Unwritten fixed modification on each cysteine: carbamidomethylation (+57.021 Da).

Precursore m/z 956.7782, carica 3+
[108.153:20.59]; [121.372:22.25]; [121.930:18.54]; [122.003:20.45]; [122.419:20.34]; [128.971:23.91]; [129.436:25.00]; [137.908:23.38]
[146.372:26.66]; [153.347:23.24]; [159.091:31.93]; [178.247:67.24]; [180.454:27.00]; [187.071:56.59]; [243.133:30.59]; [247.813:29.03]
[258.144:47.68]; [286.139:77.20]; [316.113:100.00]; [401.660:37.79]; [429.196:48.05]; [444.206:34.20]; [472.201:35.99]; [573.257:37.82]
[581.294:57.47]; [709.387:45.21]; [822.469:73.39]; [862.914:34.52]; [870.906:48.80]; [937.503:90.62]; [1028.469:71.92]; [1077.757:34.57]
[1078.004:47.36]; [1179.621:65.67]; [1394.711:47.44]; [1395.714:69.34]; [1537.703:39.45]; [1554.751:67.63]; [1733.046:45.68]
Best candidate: DGIDAEIVADEWCNTLEDIKDFTAK 99%
Modified residues: only the fixed ones | Formula: C124H190N30O46S | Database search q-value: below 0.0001 | Neutral mass: 2867.313 Da | Order taken from the database: D1-I3, D4-A5, E6-I7, A9-E11, N14-T15, L16-E17, D21-K25
Fragment assignments:
159.091: immonium W
187.071: DA internal
243.133: EI internal
258.144: a3
286.139: b3
316.113: DAE internal
429.196: IDAE internal
444.206: a5
472.201: b5
581.294: y5
709.387: y6
822.469: y7
870.906: y14++
937.503: y8
1028.469: y17++
1078.004: y18++
1179.621: y10
1394.711: y12
1395.714: y12 M+1
1537.703: y13-NH3
1554.751: y13

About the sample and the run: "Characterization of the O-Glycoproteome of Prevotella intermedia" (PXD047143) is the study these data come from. Species: Prevotella intermedia ATCC 25611 = DSM 20706. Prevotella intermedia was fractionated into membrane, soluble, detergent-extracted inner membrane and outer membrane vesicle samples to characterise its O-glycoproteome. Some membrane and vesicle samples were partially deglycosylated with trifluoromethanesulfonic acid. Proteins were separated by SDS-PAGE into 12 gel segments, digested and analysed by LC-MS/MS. Proteins were proteolysed with trypsin. Spectra from Orbitrap Fusion Lumos.